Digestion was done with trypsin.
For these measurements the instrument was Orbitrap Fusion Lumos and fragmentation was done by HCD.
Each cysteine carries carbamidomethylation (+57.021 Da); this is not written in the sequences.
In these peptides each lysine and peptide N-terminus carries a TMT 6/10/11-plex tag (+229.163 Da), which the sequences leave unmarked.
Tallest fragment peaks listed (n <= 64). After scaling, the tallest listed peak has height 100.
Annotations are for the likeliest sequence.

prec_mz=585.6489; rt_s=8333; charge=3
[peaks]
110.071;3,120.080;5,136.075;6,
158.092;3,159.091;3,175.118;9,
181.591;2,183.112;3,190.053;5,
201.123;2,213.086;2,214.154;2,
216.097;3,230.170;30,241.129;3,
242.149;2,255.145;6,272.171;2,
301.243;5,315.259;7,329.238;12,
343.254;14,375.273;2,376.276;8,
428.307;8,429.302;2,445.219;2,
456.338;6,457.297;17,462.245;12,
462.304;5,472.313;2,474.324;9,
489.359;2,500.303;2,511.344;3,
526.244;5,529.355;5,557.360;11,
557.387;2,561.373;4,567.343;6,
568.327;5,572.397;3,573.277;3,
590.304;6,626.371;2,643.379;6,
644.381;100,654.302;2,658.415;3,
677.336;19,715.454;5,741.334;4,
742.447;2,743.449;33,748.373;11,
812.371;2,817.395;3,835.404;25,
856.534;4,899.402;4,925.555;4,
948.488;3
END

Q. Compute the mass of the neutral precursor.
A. 1753.925 Da, obtained as 3 × (m/z − 1.00728).

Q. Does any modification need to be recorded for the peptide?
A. Yes, oxidation on M13.

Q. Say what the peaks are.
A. [(175.118, "y1+ +R"), (526.244, "y4+ +GFM(ox)"), (654.302, "y5+ +Q"), (741.334, "y6+ +S"), (812.371, "y7+ +A"), (899.402, "y8+ +S"), (329.238, "b1+ +V"), (428.307, "b2+ +V"), (529.355, "b3+ +T"), (644.381, "b4+ +D"), (743.449, "b5+ +V"), (856.534, "b6+ +L"), (158.092, "y1-NH3+"), (462.245, "y4-CH4SO+"), (590.304, "y5-CH4SO+"), (677.336, "y6-CH4SO+"), (748.373, "y7-CH4SO+"), (835.404, "y8-CH4SO+"), (948.488, "y9-CH4SO+"), (511.344, "b3-H2O+"), (626.371, "b4-H2O+"), (925.555, "b7-H2O+"), (301.243, "a1+"), (715.454, "a5+"), (183.112, "int. VT-H2O"), (201.123, "int. VT"), (216.097, "int. SQ"), (120.080, "immonium F"), (230.170, "intact tag")]

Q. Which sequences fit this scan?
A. VVTDVLSASQGFM(ox)R
How sure: very high, 99%